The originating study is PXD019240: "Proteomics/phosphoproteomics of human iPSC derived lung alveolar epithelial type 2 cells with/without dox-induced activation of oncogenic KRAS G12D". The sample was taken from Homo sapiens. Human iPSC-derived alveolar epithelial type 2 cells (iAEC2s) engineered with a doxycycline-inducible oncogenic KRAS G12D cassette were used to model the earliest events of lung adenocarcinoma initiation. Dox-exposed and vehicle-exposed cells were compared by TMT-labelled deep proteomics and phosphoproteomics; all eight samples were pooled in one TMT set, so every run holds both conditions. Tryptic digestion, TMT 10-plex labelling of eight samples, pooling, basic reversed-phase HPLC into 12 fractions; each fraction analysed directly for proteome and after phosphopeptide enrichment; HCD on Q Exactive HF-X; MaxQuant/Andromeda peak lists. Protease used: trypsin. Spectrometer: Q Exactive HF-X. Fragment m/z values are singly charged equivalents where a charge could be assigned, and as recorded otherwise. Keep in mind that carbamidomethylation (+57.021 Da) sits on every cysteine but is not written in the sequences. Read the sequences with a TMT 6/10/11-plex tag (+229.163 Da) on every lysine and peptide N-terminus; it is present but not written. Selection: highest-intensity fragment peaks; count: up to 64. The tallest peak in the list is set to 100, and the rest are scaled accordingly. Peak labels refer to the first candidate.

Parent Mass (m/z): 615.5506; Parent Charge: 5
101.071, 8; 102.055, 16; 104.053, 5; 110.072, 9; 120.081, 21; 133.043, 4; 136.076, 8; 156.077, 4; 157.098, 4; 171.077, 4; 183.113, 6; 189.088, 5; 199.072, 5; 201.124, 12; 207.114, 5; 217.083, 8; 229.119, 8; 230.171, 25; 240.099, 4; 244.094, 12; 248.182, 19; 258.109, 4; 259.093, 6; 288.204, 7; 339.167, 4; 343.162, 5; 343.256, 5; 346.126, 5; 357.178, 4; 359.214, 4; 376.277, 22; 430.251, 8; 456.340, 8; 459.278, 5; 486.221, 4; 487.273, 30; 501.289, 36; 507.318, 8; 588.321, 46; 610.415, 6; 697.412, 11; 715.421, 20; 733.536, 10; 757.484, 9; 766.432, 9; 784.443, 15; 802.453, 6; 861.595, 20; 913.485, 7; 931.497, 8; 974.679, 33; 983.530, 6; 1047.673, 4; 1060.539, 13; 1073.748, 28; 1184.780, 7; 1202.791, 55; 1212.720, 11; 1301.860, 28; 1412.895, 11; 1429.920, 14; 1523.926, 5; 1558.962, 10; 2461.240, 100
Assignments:
1202.791 → y6
501.289 → b3
974.679 → y4
1073.748 → y5
1301.860 → y7
230.171 → whole tag
376.277 → y1
861.595 → y3
715.421 → b5
102.055 → imm(E)
784.443 → b6-H2O
1429.920 → y8
1060.539 → b8
201.124 → internal-EV-CO
244.094 → internal-GAD
1412.895 → y8-NH3
697.412 → b5-H2O
1558.962 → y9
733.536 → y2
430.251 → b2
101.071 → imm(Q)
217.083 → internal-SE
229.119 → internal-EV
931.497 → b7
913.485 → b7-H2O
1184.780 → y6-H2O
802.453 → b6
259.093 → internal-EE
346.126 → internal-SEE
199.072 → internal-SE-H2O
343.162 → internal-VGAD
189.088 → internal-TS
357.178 → internal-EQV
339.167 → internal-EQV-H2O
359.214 → b1
171.077 → internal-TS-H2O
157.098 → internal-VG
240.099 → internal-EQ-H2O
258.109 → internal-EQ
486.221 → internal-DLEQ
Candidate: EAALTSEEVGADLEQVEVLQKK
Conf.: 99%
Modified residues: only the fixed ones
Elemental formula: C126[13C]12H232N29[15N]3O45
Share of listed intensity explained: 60%
Source protein: Spectrin alpha chain, non-erythrocytic 1 (SPTAN1, Q13813)
Location: 1111-1132
Order not shown by the fragments: L4-T5, V9-L13